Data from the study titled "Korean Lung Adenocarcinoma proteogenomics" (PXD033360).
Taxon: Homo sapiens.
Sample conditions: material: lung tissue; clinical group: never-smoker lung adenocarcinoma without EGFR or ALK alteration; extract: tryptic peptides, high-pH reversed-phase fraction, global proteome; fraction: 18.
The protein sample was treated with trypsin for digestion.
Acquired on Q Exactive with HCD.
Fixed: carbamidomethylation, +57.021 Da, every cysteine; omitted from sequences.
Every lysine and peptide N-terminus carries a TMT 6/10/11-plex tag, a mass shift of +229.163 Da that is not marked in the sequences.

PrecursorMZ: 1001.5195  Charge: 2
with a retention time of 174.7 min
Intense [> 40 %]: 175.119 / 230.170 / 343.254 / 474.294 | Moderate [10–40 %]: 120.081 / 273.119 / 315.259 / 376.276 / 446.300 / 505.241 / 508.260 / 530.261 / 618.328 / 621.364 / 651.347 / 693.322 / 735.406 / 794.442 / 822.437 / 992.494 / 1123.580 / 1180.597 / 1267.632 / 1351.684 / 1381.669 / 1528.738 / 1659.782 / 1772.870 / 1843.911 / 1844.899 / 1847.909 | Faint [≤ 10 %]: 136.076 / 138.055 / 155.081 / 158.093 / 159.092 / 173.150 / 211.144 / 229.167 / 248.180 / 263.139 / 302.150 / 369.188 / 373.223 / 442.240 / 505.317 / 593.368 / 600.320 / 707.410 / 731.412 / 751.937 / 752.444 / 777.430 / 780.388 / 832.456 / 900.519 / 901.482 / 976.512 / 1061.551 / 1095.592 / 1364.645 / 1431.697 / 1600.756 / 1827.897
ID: LMFNSPGFVEYVVDR
Confidence: 0.99
Mods: only the fixed ones
Precursor error: +0.6 ppm
Matched intensity: 71%
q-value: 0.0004
Source protein: 26S proteasome non-ATPase regulatory subunit 5 (PSMD5, Q16401)
Location: 430-444
Organism: Homo sapiens
Precursor neutral mass: 2001.024 Da
Order taken from the database: P6-G7, Y11-D14
Marked peaks: 230.170 = tag ion | 175.119 = y1 | 343.254 = b1 | 474.294 = b2 | 315.259 = a1 | 1180.597 = y10 | 735.406 = b4 | 822.437 = b5 | 1659.782 = y14 | 621.364 = b3 | 1528.738 = y13 | 651.347 = y5 | 120.081 = imm(F) | 1381.669 = y12 | 1267.632 = y11 | 1351.684 = b10 | 273.119 = y2-NH3 | 794.442 = a5 | 1123.580 = b8 | 530.261 = int PGFVE | 446.300 = a2 | 693.322 = int PGFVEY | 976.512 = b7 | 1095.592 = a8 | 707.410 = a4 | 901.482 = b6-H2O | 136.076 = imm(Y) | 155.081 = int PG | 780.388 = y6 | 593.368 = a3 | 1364.645 = y12-NH3 | 302.150 = int PGF | 158.093 = y1-NH3 | 263.139 = int YV